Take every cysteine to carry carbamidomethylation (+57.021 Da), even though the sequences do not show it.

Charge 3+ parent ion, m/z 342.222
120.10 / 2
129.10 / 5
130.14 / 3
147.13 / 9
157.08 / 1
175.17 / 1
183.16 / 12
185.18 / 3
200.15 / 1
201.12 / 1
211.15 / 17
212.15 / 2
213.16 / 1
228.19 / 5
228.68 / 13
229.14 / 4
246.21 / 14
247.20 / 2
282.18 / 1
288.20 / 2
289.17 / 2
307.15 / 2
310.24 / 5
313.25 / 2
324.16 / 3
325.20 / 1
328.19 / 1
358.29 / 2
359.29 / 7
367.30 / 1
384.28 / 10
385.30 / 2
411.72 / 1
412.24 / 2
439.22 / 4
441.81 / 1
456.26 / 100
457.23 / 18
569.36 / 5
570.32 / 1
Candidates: {"RALDIPLVK": 0.99}
Modified residues: none
Molecular formula: C47H85N13O12
Explained intensity: 61%
Observed mass: 1023.644 Da
Residues the ladder does not order: R1-P6
Peak assignments: {"147.13": "y1+", "211.15": "b2-NH3+", "228.68": "b4++ or y4++", "246.21": "y2+", "313.25": "a3+", "324.16": "b3-NH3+", "359.29": "y3+", "456.26": "b4+ or y4+"}

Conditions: Sample from Homo sapiens. Protein cleavage by trypsin. How were the spectra acquired? On Orbitrap Fusion Lumos, using HCD. Fragments were measured at unit resolution, so match them within 0.5 m/z.